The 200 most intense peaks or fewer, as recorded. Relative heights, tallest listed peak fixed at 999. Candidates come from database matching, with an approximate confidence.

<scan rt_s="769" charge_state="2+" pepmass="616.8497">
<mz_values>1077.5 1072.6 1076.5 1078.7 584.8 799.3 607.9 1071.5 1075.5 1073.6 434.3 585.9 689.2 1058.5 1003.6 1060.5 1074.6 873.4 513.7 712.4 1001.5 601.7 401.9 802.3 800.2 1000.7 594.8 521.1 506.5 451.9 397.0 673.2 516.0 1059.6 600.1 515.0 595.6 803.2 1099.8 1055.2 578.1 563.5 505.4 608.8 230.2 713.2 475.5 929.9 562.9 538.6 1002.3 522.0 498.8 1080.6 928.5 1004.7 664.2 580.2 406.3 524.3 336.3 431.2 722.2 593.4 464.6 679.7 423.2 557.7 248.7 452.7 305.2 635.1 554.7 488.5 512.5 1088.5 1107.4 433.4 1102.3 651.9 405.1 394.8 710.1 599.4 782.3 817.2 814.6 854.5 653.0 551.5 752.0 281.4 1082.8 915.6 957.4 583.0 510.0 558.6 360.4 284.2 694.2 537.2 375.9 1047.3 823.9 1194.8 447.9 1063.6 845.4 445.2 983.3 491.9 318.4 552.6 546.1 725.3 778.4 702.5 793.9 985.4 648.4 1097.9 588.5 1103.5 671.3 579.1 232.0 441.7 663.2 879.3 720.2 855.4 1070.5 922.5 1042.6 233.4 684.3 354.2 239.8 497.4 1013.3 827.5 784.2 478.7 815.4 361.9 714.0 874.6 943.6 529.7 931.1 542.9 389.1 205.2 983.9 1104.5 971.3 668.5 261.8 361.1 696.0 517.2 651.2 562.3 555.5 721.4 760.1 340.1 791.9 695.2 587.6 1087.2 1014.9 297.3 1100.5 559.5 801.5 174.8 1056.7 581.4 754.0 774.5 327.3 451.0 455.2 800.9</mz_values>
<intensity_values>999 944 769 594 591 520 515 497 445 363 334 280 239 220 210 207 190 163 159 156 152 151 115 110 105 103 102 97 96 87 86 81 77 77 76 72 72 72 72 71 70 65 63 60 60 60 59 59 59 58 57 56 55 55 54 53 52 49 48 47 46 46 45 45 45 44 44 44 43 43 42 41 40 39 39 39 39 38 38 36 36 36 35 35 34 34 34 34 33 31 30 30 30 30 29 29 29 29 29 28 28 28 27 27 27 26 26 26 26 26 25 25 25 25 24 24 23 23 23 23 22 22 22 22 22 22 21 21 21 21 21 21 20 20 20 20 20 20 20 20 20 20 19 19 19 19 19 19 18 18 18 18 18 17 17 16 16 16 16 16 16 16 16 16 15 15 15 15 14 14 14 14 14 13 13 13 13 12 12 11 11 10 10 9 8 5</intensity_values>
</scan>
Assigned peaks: 232.0 -> y2 +GR | 431.2 -> y4 +AQ | 712.4 -> y7 +PAI | 799.3 -> y8 +S | 434.3 -> b1 +[+304.2071]-E | 521.1 -> b2 +S | 689.2 -> b4 +PA | 802.3 -> b5 +I | 873.4 -> b6 +A | 1001.5 -> b7 +Q | 1058.5 -> b8 +G | 671.3 -> b4-H2O | 406.3 -> a1 | 607.9 -> prec-H2O++ | 713.2 -> y7 isotope | 800.2 -> y8 isotope | 803.2 -> b5 isotope | 1059.6 -> b8 isotope
Leading candidate: [+304.2071]-ESPAIAQGR
Confidence in the match: almost certain, 99%
Alternatives: n/a
Precursor error: +0.2 ppm
Matched intensity: 20%
Bond coverage: 7 of 8
From protein: Histidine--tRNA ligase, mitochondrial (Hars2, Q99KK9)
Residues: 159-167
Neutral mass: 1231.685 Da

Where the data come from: The sample originates from Mus musculus. The sample: material: liver; mixed channels: liver from 8 mouse strains (129S1/SvImJ, A/J, C57BL/6J, CAST/EiJ, NOD/ShiLtJ, NZO/HlLtJ, PWK/PhJ, WSB/EiJ). Proteolytic enzyme: trypsin. Fragmentation was carried out by CID, with Orbitrap Eclipse as the instrument. Fragment m/z values are accurate only to about 0.5.